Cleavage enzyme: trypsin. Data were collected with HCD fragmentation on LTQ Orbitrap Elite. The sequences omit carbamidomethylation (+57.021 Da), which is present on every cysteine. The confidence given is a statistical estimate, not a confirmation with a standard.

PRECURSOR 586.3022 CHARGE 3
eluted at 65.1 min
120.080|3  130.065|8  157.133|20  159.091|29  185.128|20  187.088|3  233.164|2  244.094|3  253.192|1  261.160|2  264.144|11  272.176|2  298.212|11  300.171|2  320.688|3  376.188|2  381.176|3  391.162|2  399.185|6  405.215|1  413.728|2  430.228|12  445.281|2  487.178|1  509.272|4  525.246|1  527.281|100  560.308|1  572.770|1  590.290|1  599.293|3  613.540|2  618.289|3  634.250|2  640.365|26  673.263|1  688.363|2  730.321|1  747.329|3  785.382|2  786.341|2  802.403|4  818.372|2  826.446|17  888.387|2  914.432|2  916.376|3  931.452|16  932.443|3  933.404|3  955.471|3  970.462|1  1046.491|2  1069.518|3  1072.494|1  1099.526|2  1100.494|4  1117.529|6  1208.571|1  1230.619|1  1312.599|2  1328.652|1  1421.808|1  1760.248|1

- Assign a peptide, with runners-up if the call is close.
  ALLFDQNEWLPPGEK
Chance of being right: 0.99

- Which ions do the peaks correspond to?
  527.28 y5, 159.09 immonium W, 640.37 y6, 185.13 b2, 157.13 a2, 826.45 y7, 931.45 b8, 430.23 y4, 264.14 y5²⁺, 298.21 b3, 1117.53 b9, 509.27 y5-H2O, 802.40 b7, 1100.49 b9-NH3, 955.47 y8, 120.08 immonium F, 381.18 PPGE internal, 1069.52 y9, 244.09 DQ internal, 320.69 y6²⁺, 599.29 y10²⁺, 688.36 b6, 233.16 LF-CO internal, 785.38 b7-NH3, 300.17 WL internal, 413.73 y7²⁺, 272.18 WL-CO internal, 1099.53 b9-H2O, 261.16 LF internal, 376.19 LFD internal, 391.16 FDQ internal, 445.28 b4, 914.43 b8-NH3, 1312.60 y11, 1230.62 b10, 560.31 b5, 405.22 y7-NH3²⁺, 487.18 DQNE internal, 590.29 y10-H2O²⁺

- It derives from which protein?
  Pre-mRNA-splicing factor ATP-dependent RNA helicase-like protein cdc28 (cdc28, Q10752), residues 357 to 371.

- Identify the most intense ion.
  That peak, m/z 527.281, is y5: the last 5 residues (PPGEK), charge 1+.